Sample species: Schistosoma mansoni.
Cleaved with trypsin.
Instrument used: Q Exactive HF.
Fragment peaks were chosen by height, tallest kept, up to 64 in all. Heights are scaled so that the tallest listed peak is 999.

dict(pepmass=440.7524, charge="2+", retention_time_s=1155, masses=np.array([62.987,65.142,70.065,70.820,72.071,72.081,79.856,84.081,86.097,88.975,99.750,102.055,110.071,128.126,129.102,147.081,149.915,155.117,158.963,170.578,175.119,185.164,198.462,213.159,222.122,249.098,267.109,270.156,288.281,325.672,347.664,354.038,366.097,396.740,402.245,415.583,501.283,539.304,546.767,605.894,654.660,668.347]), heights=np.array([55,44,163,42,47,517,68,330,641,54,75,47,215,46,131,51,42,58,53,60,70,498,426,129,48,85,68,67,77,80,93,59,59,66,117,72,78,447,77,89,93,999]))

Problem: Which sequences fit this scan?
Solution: VIEHNIR
How sure: 90%

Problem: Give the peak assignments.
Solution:
- y1, 175.119
- y3, 402.245
- y4, 539.304
- y4 2+, 270.156
- y5, 668.347
- b2, 213.159
- y5-H2O 2+, 325.672
- a2, 185.164
- internal EH-H2O, 249.098
- internal EH, 267.109
- imm(V), 72.081
- imm(L/I), 86.097
- imm(E), 102.055
- imm(H), 110.071

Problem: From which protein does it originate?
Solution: Proteasome regulatory subunit-related (G4LX66), residues 348 to 354.